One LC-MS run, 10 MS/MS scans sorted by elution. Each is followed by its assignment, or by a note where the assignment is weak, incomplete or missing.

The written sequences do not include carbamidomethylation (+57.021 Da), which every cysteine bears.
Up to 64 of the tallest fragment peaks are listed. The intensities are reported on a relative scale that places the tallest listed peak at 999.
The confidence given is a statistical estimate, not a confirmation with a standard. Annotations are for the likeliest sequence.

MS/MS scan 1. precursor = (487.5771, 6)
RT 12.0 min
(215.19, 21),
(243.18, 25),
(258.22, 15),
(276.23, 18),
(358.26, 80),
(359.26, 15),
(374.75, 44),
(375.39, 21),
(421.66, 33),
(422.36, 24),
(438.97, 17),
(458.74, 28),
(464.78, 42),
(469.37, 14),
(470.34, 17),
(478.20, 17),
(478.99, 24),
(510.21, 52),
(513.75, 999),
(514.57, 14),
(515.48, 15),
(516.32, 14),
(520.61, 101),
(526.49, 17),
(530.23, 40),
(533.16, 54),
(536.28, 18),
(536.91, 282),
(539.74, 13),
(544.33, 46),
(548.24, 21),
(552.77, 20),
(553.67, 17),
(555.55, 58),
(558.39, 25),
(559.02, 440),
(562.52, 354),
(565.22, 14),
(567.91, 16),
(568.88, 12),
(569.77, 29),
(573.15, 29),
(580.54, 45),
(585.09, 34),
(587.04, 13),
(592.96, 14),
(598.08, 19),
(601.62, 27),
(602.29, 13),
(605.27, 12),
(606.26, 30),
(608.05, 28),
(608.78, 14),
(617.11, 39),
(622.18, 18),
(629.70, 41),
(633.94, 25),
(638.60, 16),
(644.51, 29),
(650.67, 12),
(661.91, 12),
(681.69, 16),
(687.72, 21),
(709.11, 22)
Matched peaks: -
Top candidate: none found

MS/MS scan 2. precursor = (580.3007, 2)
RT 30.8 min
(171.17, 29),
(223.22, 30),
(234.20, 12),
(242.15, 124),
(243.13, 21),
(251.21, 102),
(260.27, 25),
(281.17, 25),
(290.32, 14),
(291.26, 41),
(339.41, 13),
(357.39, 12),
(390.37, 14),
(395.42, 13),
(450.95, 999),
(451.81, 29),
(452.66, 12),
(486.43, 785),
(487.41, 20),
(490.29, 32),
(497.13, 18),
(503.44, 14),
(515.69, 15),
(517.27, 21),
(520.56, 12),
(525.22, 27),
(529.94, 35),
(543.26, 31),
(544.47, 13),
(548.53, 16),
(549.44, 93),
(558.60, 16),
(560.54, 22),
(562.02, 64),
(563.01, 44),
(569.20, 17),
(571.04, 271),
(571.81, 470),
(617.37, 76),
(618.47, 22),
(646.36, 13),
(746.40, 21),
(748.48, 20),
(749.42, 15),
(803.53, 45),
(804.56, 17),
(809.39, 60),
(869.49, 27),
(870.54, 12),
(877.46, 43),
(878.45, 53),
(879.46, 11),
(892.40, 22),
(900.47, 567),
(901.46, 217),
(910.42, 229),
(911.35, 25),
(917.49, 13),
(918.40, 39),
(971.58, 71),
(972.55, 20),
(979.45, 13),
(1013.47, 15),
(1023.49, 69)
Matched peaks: -
Top candidate: not identified

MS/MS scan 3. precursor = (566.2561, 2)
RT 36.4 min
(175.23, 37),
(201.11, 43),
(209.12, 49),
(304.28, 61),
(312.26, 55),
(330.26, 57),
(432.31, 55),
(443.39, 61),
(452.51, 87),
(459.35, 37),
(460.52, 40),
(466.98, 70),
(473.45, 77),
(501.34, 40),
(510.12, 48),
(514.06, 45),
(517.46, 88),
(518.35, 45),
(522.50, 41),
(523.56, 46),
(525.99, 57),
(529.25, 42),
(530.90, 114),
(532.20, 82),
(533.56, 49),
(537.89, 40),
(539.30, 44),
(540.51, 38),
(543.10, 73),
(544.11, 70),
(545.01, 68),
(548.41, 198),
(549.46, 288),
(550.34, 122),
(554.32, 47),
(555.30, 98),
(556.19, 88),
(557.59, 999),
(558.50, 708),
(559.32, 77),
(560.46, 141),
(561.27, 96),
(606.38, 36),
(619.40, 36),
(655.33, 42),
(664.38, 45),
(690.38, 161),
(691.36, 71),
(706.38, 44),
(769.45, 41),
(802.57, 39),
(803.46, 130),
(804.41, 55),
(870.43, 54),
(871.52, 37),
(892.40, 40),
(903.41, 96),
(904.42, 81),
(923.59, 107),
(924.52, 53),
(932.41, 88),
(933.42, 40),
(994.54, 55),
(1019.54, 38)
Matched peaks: -
Top candidate: not identified

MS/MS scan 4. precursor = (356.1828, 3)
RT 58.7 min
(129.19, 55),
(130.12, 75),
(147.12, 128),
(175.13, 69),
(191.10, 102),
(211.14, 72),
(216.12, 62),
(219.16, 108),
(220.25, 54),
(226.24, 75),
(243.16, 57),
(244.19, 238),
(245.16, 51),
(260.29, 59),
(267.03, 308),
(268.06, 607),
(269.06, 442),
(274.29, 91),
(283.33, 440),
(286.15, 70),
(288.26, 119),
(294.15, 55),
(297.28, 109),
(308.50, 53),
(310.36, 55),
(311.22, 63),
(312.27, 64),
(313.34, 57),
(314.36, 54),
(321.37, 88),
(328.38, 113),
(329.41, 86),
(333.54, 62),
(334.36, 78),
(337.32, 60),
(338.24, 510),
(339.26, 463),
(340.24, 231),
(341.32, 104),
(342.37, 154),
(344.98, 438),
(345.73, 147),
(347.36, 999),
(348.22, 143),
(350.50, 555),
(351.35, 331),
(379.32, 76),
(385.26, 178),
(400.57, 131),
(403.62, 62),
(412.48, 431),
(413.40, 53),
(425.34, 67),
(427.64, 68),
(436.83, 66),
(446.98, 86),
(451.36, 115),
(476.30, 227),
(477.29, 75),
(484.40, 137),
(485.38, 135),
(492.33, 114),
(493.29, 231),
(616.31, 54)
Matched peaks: y1 at 175.13 | y2 at 338.24 | y3 at 451.36 | y6++ at 412.48 | b5 at 616.31 | b7++ at 446.98 | a2 at 216.12 | b2 or b4++ at 244.19 | p-H2O+++ at 350.50
Top candidate: GWKDEIYR
Confidence: speculative, 35%

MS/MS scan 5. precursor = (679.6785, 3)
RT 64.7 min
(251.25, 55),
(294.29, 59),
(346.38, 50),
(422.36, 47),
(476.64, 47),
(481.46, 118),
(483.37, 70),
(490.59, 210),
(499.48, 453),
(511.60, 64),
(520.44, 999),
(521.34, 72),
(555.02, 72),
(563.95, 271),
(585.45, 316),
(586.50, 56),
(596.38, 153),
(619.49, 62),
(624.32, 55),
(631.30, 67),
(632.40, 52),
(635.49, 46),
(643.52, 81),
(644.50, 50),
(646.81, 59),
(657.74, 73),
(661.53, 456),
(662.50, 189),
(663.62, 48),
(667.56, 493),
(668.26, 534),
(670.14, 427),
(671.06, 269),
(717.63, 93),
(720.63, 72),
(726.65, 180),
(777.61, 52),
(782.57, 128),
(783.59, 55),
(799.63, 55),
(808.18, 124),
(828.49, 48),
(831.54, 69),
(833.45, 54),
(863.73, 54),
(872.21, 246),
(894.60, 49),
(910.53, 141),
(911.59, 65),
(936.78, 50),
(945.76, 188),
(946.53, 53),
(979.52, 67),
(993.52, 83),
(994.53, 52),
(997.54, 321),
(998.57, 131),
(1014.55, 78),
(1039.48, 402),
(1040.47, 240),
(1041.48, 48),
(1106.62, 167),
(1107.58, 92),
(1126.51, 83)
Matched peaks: -
Top candidate: unidentified

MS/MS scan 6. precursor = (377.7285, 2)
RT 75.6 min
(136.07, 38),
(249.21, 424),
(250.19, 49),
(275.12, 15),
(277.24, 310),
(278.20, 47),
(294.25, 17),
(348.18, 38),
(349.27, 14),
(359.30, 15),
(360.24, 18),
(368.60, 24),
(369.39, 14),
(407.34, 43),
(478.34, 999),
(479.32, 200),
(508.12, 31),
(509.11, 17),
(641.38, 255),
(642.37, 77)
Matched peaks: -
Top candidate: not identified

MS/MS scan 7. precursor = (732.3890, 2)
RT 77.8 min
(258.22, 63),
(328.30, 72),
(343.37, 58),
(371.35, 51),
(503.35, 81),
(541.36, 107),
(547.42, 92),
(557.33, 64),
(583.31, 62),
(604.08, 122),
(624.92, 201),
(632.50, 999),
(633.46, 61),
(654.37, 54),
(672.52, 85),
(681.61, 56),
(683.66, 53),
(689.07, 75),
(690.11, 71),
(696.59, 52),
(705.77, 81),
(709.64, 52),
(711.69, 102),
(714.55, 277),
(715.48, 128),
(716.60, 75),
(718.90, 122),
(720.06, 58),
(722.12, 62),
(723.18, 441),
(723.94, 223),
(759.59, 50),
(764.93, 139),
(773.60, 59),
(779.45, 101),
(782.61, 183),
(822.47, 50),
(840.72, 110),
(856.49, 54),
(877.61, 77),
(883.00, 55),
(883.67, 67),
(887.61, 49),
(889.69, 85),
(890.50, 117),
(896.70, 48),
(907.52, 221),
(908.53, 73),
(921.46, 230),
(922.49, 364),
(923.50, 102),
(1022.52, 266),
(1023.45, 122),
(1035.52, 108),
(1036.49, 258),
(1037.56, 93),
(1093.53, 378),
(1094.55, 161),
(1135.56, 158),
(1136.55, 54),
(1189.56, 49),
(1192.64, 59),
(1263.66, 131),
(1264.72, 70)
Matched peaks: y4 at 503.35 | y6 at 779.45 | y7 at 907.52 | y8 at 1036.49 | y9 at 1135.56 | y10++ at 624.92 | b5 at 557.33 | y7-NH3 at 890.50 | p-H2O++ at 723.18 | y7 M+1 at 908.53 | y8 M+1 at 1037.56 | y9 M+1 at 1136.55
Top candidate: QSLVEQYIENLK
Confidence: fair, 70%

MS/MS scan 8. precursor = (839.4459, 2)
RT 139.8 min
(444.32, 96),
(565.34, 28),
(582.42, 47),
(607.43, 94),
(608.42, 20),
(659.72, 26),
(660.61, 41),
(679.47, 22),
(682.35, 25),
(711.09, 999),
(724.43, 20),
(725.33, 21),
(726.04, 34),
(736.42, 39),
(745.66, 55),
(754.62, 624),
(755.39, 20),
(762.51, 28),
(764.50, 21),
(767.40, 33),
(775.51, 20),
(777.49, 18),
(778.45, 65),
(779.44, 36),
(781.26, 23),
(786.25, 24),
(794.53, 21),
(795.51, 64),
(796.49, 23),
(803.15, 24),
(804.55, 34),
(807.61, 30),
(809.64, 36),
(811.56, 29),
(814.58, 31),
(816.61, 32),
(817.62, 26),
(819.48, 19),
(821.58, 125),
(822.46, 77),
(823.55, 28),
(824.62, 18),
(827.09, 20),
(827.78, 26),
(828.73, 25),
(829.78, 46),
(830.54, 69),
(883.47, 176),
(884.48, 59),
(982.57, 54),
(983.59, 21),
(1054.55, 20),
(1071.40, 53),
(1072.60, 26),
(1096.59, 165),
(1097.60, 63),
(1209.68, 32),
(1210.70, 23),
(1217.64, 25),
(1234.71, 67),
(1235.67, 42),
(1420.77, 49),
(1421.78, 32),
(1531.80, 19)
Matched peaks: -
Top candidate: not identified

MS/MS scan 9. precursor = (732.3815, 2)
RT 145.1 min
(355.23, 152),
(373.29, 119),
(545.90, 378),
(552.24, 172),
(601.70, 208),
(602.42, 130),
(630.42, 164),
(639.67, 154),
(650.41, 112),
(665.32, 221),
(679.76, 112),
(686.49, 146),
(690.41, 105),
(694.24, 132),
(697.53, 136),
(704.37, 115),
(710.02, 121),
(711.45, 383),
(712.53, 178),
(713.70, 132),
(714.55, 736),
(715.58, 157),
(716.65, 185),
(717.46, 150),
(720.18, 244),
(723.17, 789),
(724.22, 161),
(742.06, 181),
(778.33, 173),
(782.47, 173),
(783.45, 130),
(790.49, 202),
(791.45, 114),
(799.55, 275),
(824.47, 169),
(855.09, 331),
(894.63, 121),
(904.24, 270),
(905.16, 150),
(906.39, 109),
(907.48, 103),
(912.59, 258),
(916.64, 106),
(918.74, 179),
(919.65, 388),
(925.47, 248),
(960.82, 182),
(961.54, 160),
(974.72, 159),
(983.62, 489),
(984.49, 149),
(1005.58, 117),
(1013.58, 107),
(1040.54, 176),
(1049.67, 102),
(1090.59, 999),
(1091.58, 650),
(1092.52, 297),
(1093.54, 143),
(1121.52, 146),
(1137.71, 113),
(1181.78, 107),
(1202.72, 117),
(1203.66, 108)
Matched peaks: -
Top candidate: no reliable match

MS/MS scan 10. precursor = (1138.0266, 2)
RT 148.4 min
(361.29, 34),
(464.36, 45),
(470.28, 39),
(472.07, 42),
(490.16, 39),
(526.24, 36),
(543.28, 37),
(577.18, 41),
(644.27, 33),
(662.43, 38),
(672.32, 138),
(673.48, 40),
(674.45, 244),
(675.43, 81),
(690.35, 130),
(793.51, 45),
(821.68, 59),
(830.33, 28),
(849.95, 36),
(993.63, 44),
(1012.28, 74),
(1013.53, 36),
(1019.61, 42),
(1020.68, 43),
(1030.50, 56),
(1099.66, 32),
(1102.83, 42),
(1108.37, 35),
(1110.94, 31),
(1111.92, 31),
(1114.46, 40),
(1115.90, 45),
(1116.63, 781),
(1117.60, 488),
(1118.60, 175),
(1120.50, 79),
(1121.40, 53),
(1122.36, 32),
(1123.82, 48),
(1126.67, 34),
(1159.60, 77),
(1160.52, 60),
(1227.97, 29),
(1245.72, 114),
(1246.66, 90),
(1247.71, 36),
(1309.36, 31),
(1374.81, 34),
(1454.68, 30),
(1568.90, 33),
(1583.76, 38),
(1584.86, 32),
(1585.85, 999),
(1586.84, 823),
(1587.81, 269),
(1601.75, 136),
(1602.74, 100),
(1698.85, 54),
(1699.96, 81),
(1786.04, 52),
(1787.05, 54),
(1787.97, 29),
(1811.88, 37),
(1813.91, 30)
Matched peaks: -
Top candidate: unidentified

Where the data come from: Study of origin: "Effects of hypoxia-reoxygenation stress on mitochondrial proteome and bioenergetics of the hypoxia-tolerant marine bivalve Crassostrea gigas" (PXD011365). Sample: Magallana gigas. Gill mitochondria isolated; total proteins separated by 1D PAGE and in-gel trypsin digested (LTQ Orbitrap Classic), or phosphoproteins enriched with Pro-Q Diamond, short 1D PAGE cleanup, in-gel digestion, StageTips; C18 nanoLC, data-dependent CID MS/MS on LTQ Orbitrap Velos. Conditions of this sample: material: gill mitochondria; extract: phosphoprotein-enriched mitochondrial proteins. Protein digestion was performed with trypsin. The spectra were recorded with CID fragmentation. Fragment m/z values are accurate only to about 0.5.